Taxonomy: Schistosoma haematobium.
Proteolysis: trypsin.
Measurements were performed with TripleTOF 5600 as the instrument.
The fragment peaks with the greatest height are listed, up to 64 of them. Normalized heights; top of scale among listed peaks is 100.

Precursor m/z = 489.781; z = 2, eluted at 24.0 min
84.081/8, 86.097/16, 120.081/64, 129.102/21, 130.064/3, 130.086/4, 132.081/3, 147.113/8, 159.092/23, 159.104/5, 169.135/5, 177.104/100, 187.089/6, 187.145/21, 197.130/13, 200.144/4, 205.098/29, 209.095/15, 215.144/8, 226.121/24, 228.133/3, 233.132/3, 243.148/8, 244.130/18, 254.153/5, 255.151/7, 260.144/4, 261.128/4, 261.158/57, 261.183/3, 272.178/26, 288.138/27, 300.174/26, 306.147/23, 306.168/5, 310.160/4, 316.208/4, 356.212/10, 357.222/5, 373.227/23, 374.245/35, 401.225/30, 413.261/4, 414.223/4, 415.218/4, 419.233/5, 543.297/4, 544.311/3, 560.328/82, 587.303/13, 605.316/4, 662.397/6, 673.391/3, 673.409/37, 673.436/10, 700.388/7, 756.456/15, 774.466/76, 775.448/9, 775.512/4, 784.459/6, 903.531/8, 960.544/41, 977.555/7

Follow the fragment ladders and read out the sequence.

The 2+ precursor at m/z 489.781 corresponds to a neutral mass of 977.547 Da.

y series (read from the C-terminus; start 19.018, water plus a proton):
y1 147.113: +128.095 = K
y2 261.158: +114.045 = N
y3 374.245: +113.087 = L/I
y4 560.328: +186.083 = W
y5 673.409: +113.081 = L/I
y6 774.466: +101.057 = T
Between the last y ion and the whole peptide (MH+): 204.09 = possibly F + G (order not shown)

b ladder, read from the N-terminal end, beginning with a proton (1.007):
b2 205.098: +204.091 = possibly F + G (order not shown)
b3 306.147: +101.049 = T
b4 419.233: +113.086 = L/I
b5 605.316: +186.083 = W
Difference between MH+ less water and the last b ion: 355.23 = an open gap

These steps get as far as <gap 204.091>TLWLNK, leaving the gaps open. Any L could be I.

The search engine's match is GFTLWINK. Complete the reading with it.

Gap 204.091 -> GF (204.090)
Peptide mass: 977.533 Da (calculated).

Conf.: secure, 99%
Peak assignments:
m/z 84.081: imm. K-NH3
m/z 86.097: imm. L/I
m/z 120.081: imm. F
m/z 129.102: y1-H2O+
m/z 130.086: y1-NH3+
m/z 147.113: y1+
m/z 159.092: imm. W
m/z 177.104: a2+
m/z 187.089: b2-H2O+
m/z 187.145: internal TL-CO
m/z 197.130: internal TL-H2O
m/z 200.144: internal IN-CO
m/z 205.098: b2+
m/z 215.144: internal TL
m/z 228.133: internal IN
m/z 243.148: y2-H2O+
m/z 244.130: y2-NH3+
m/z 261.158: y2+
m/z 272.178: internal LW-CO
m/z 288.138: b3-H2O+
m/z 300.174: internal LW
m/z 306.147: b3+
m/z 357.222: y3-NH3+
m/z 374.245: y3+
m/z 401.225: b4-H2O+
m/z 413.261: internal LWI
m/z 414.223: internal WIN
m/z 419.233: b4+
m/z 543.297: y4-NH3+
m/z 560.328: y4+
m/z 587.303: b5-H2O+
m/z 605.316: b5+
m/z 673.409: y5+
m/z 700.388: b6-H2O+
m/z 756.456: y6-H2O+
m/z 774.466: y6+
m/z 903.531: y7-H2O+